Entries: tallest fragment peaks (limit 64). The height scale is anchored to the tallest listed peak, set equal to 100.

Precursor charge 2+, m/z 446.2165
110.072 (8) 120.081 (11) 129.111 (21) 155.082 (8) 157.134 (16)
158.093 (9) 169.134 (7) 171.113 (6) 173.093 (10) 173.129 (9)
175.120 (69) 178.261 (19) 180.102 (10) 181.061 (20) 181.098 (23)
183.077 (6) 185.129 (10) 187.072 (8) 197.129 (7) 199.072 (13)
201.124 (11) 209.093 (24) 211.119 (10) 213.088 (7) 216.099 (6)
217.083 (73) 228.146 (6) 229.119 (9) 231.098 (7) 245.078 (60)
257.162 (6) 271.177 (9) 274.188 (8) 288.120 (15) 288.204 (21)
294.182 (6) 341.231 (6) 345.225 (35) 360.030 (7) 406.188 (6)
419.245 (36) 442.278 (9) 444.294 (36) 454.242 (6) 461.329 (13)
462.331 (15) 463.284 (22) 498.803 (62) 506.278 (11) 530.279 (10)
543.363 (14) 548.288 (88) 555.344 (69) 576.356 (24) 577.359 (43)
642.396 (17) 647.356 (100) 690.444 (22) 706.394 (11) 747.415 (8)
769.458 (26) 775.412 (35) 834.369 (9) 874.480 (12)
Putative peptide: DEVEMLR (99%)
Mods: none; Elemental formula: C36H62N10O14S; Calculated monoisotopic mass: 890.4168 Da; Precursor mass error: +1.9 ppm; Backbone bonds with an ion: 5 of 6; Protein: Transcriptional regulator protein (RHE_PE00034, Q2K028); Taxon: Rhizobium etli; Observed mass: 890.418 Da; Order taken from the database: D1-E2
Fragment matches: y1-NH3 = 158.093 | y1 = 175.120 | a2 = 217.083 | b2 = 245.078 | y2-NH3 = 271.177 | y2 = 288.204 | y3 = 419.245 | y4-H2O = 530.279 | y4 = 548.288 | y5 = 647.356
Likely interfering peptide: EPLARPEVVAVR [z=3] - y2 = 274.188 | y3 = 345.225 | y4 = 444.294 | y5 = 543.363 | y7 = 769.458

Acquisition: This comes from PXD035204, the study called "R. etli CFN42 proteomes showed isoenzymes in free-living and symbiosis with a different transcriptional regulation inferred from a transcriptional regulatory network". organism=Rhizobium etli CFN 42. Comparative proteomics of Rhizobium etli CFN42 grown free-living for 6 h in ammonium-succinate minimal medium versus bacteroids isolated from Phaseolus vulgaris nodules at 18 days post-inoculation. Protein profiles were used to identify condition-specific isoenzymes and to infer transcriptional regulatory networks for each state. The digest was prepared with trypsin. Precursors were fragmented using HCD; instrument: LTQ.